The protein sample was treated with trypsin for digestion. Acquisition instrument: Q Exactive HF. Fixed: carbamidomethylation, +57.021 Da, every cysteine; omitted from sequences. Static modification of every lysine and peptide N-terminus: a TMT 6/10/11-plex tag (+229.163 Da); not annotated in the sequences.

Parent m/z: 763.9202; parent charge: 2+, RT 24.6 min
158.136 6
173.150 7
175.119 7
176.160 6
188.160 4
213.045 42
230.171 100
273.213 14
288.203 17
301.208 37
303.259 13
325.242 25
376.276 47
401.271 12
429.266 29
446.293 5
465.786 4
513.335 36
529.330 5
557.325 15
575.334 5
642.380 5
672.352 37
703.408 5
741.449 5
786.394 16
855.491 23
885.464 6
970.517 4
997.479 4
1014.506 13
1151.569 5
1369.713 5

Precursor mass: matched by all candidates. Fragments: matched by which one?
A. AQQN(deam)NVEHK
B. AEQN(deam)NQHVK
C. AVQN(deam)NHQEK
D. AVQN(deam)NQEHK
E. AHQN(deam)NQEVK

A: AQQN(deam)NVEHK.

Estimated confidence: 99%
Fragment ions:
whole tag	230.171
a1	273.213
b1	301.208
y1	376.276
a2	401.271
b2	429.266
y2	513.335
a3	529.330
b3	557.325
y3	642.380
b4	672.352
y4	741.449
b5	786.394
y5	855.491
b6	885.464
y6	970.517
b7-NH3	997.479
b7	1014.506
b8	1151.569